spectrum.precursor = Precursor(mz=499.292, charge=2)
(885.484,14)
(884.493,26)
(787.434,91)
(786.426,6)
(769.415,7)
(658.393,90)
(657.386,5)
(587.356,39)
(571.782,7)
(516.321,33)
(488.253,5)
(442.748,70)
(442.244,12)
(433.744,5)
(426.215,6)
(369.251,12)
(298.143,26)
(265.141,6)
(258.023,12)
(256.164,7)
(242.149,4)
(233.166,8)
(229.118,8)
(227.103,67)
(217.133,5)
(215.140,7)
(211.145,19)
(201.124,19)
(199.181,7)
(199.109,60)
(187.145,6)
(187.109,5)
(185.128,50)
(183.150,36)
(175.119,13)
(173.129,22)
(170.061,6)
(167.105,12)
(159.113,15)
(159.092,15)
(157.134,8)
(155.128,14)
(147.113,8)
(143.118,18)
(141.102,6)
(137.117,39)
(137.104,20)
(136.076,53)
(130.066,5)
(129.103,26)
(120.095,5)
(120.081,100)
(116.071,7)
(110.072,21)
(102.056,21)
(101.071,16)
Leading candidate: LPEAAFLAR[Label:13C(6)15N(4)]
Match confidence: 0.99
Bonds covered: 8 of 8
Observed mass: 996.569 Da
Peak assignments:
(885.484,14) (?)
(884.493,26) (y8)
(787.434,91) (y7)
(786.426,6) (?)
(769.415,7) (?)
(658.393,90) (y6)
(657.386,5) (?)
(587.356,39) (y5)
(571.782,7) (?)
(516.321,33) (y4)
(488.253,5) (?)
(442.748,70) (y8^2+)
(442.244,12) (?)
(433.744,5) (y8-H2O^2+)
(426.215,6) (?)
(369.251,12) (y3)
(298.143,26) (int. PEA)
(265.141,6) (?)
(258.023,12) (?)
(256.164,7) (y2)
(242.149,4) (?)
(233.166,8) (?)
(229.118,8) (?)
(227.103,67) (int. PE)
(217.133,5) (?)
(215.140,7) (?)
(211.145,19) (b2)
(201.124,19) (?)
(199.181,7) (?)
(199.109,60) (int. PE-CO)
(187.145,6) (?)
(187.109,5) (?)
(185.128,50) (y1)
(183.150,36) (a2)
(175.119,13) (?)
(173.129,22) (?)
(170.061,6) (?)
(167.105,12) (?)
(159.113,15) (?)
(159.092,15) (?)
(157.134,8) (?)
(155.128,14) (?)
(147.113,8) (?)
(143.118,18) (?)
(141.102,6) (?)
(137.117,39) (?)
(137.104,20) (?)
(136.076,53) (?)
(130.066,5) (?)
(129.103,26) (?)
(120.095,5) (?)
(120.081,100) (imm(F))
(116.071,7) (?)
(110.072,21) (?)
(102.056,21) (imm(E))
(101.071,16) (?)

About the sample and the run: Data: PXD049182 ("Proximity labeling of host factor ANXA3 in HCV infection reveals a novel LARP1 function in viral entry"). The study looks for host proteins near annexin A3 (ANXA3) in hepatitis C virus-infected hepatoma cells, using BioID2 proximity labeling with SILAC quantification. ANXA3-BioID2 or BioID2-only cells, HCV-infected or uninfected, were biotin-labeled. Sample details: organism: Homo sapiens; hepatitis C virus; strain: Huh7.5; material: cell lysate streptavidin pull-down; extract: biotinylated proteins, streptavidin enrichment, in-gel trypsin digest. The digestion used trypsin. Note that the data were acquired on Q Exactive with HCD fragmentation.